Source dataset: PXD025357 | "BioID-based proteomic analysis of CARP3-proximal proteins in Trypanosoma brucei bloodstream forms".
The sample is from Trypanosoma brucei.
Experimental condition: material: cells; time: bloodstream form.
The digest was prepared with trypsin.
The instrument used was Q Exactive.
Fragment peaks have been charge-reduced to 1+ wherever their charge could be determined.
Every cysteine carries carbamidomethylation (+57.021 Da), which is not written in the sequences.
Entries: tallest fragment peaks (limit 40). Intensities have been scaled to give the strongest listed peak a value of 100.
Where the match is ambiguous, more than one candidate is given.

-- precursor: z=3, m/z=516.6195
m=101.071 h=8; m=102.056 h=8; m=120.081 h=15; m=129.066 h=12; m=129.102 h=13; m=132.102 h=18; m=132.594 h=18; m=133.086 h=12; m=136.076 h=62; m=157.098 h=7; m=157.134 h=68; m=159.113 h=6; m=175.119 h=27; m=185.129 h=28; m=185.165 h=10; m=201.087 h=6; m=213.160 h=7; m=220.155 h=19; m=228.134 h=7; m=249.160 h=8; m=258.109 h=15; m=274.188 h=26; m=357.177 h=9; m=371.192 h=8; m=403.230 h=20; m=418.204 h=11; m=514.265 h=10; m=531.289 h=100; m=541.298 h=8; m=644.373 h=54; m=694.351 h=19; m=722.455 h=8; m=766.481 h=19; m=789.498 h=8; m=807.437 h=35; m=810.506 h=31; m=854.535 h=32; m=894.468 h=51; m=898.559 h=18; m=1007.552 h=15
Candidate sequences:
  AIVGAELSYIQEVR | confident
Mods: none; Monoisotopic mass: 1546.8355 Da; Mass error: +0.8 ppm; Explained intensity: 72%; Backbone bonds with an ion: 9 of 13; Measured neutral mass: 1546.837 Da; Order not fixed by the main ion series: A1-I2, V3-E6
Annotated peaks:
m=101.071 h=8 = immonium Q; m=102.056 h=8 = immonium E; m=120.081 h=15 = n/a; m=129.066 h=12 = internal-GA; m=129.102 h=13 = internal-VG-CO; m=132.102 h=18 = n/a; m=132.594 h=18 = n/a; m=133.086 h=12 = n/a; m=136.076 h=62 = immonium Y; m=157.098 h=7 = internal-VG; m=157.134 h=68 = a2; m=159.113 h=6 = n/a; m=175.119 h=27 = y1; m=185.129 h=28 = b2; m=185.165 h=10 = internal-IV-CO; m=201.087 h=6 = internal-AE; m=213.160 h=7 = internal-IV; m=220.155 h=19 = n/a; m=228.134 h=7 = internal-VGA; m=249.160 h=8 = n/a; m=258.109 h=15 = internal-QE; m=274.188 h=26 = y2; m=357.177 h=9 = internal-QEV; m=371.192 h=8 = internal-IQE; m=403.230 h=20 = y3; m=418.204 h=11 = n/a; m=514.265 h=10 = y4-NH3; m=531.289 h=100 = y4; m=541.298 h=8 = b6; m=644.373 h=54 = y5; m=694.351 h=19 = n/a; m=722.455 h=8 = n/a; m=766.481 h=19 = n/a; m=789.498 h=8 = n/a; m=807.437 h=35 = y6; m=810.506 h=31 = n/a; m=854.535 h=32 = n/a; m=894.468 h=51 = y7; m=898.559 h=18 = n/a; m=1007.552 h=15 = y8